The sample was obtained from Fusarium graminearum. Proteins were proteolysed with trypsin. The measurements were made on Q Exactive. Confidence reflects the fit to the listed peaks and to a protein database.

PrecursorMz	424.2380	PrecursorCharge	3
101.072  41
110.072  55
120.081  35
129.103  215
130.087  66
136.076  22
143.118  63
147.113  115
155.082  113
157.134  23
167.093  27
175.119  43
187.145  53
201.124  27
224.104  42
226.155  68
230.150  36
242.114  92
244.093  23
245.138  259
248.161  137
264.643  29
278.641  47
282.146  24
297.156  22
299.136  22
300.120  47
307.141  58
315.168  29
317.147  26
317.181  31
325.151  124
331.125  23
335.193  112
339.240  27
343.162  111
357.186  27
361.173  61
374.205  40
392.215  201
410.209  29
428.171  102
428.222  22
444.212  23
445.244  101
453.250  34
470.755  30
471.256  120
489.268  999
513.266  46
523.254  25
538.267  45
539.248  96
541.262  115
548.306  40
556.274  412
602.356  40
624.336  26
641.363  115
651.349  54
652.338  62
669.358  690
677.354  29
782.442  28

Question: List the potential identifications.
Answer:
#1 KPSDQLIPGSTK - 0.99

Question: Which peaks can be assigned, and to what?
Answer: immonium Q (101.07), y1-18 (129.10), y1-17 (130.09), y1 (147.11), int(PG) (155.08), int(PGS-18) (224.10), b2 (226.16), y2-18 (230.15), int(PGS) (242.11), int(DQ) (244.09), y5^2 (245.14), y2 (248.16), b5^2 (278.64), int(PSD) (300.12), y3-18 (317.18), int(SDQ) (331.13), y3 (335.19), int(PGST) (343.16), y4-18 (374.21), y4 (392.22), b4-18 (410.21), int(SDQL) (444.21), y9-18^2 (470.76), y5-18 (471.26), y5 (489.27), b5-18 (538.27), b5-17 (539.25), int(PSDQL) (541.26), b5 (556.27), y6 (602.36), a6 (641.36), b6-18 (651.35), b6-17 (652.34), b6 (669.36), b7 (782.44)

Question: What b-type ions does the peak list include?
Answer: b2, b5, b6 and b7.